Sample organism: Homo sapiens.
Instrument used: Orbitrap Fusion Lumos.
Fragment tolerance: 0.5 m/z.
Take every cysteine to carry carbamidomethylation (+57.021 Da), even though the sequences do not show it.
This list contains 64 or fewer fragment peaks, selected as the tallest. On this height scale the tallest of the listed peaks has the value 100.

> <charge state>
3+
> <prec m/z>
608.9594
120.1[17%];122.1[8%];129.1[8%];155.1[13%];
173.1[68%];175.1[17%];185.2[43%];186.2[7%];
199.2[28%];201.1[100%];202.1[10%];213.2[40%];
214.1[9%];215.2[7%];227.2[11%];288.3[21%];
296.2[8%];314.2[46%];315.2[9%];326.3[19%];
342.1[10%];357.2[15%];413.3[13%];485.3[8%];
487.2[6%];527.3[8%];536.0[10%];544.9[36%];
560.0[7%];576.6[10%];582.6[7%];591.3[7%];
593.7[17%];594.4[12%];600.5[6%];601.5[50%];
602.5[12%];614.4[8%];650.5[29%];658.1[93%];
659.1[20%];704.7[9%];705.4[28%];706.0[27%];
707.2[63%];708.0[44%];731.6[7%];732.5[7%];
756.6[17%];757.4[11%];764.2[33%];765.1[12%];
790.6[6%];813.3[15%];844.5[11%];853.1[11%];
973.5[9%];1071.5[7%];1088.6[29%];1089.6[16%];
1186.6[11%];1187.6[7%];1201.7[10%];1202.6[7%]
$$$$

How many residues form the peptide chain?
A total of 15 residues.

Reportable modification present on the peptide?
Yes, it is modified: phosphorylation on S13.

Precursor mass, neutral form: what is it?
1823.856 Da, found by subtracting 1.00728 from the m/z and multiplying the difference by 3.

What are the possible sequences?
AELVLIDEDDEKS(ph)LR
P(correct): 99%

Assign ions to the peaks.
175.1 is y1, 288.3 is y2, 1071.5 is y8, 1186.6 is y9, 593.7 is y9++, 650.5 is y10++, 707.2 is y11++, 756.6 is y12++, 813.3 is y13++, 201.1 is b2, 314.2 is b3, 413.3 is b4, 357.2 is y3-H3PO4, 485.3 is y4-H3PO4, 614.4 is y5-H3PO4, 844.5 is y7-H3PO4, 973.5 is y8-H3PO4, 487.2 is y8-H3PO4++, 527.3 is y8-H2O++, 1088.6 is y9-H3PO4, 544.9 is y9-H3PO4++, 601.5 is y10-H3PO4++, 658.1 is y11-H3PO4++, 764.2 is y13-H3PO4++, 296.2 is b3-H2O, 173.1 is a2, 576.6 is precursor-H3PO4+++, 1089.6 is y9-H3PO4 isotope, 1187.6 is y9 isotope

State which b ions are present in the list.
b2, b3 and b4.

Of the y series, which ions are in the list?
y1, y2, y8, y9, y10, y11, y12 and y13.

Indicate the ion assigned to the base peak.
m/z 201.1 is due to b2, that is, the first 2 residues (AE), charge 1+.

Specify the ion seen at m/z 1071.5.
Peak m/z 1071.5 -> y8: the last 8 residues (EDDEKSLR), charge 1+.